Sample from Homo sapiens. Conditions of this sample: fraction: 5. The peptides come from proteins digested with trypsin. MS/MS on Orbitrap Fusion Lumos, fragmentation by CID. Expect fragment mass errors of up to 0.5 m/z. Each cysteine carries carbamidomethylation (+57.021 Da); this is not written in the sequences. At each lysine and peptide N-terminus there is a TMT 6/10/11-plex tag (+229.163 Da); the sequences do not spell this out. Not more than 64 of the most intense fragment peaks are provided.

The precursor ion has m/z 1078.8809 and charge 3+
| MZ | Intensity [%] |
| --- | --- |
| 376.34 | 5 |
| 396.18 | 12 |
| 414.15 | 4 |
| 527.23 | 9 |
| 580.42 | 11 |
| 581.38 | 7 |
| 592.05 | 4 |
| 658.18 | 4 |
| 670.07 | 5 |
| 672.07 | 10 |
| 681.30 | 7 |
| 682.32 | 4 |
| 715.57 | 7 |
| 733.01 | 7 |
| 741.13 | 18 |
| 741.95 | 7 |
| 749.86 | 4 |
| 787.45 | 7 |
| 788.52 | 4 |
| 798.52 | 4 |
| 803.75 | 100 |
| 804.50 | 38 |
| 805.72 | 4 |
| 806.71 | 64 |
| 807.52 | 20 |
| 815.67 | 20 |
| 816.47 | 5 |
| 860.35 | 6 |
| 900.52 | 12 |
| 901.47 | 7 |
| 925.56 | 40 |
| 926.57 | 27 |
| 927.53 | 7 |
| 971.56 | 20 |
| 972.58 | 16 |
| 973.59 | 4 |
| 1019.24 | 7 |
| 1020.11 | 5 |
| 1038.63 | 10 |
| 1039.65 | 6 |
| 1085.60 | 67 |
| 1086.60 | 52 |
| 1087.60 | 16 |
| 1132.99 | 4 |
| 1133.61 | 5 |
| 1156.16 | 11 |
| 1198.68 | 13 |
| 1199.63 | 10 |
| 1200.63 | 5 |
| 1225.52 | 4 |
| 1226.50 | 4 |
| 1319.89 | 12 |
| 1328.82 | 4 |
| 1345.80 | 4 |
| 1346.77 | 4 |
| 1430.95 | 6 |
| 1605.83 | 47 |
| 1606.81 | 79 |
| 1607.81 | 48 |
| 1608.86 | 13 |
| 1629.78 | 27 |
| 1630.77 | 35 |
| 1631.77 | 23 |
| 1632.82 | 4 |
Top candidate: TTPEEIANPCSSIPYFCLPTFGFK, very high, 99%
Mods: only the fixed ones | Molecular formula: C143[13C]8H226N30[15N]2O42S2 | Theoretical neutral mass: 3233.6183 Da | Precursor error: +0.8 ppm | Share of listed intensity explained: 56% | Bond coverage: 12 of 23 | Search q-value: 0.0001 | Protein: Integrin beta-6 (ITGB6, P18564) | Protein positions: 188-211 | Residues the ladder does not order: T1-E5, P9-C10, S11-I13, P14-Y15, P19-F21, G22-F23
Marked peaks: 376.34 = y1, 580.42 = y3, 672.07 = b10++, 749.86 = b12-H2O++, 787.45 = b5, 788.52 = b5 M+1, 803.75 = y11++, 806.71 = b13-H2O++, 815.67 = b13++, 900.52 = b6, 901.47 = b6 M+1, 925.56 = y6, 926.57 = y6 M+1, 971.56 = b7, 972.58 = b7 M+1, 1019.24 = b16++, 1038.63 = y7, 1039.65 = y7 M+1, 1085.60 = b8, 1086.60 = b8 M+1, 1198.68 = y8, 1199.63 = y8 M+1, 1345.80 = y9, 1346.77 = y9 M+1, 1605.83 = y11, 1629.78 = b13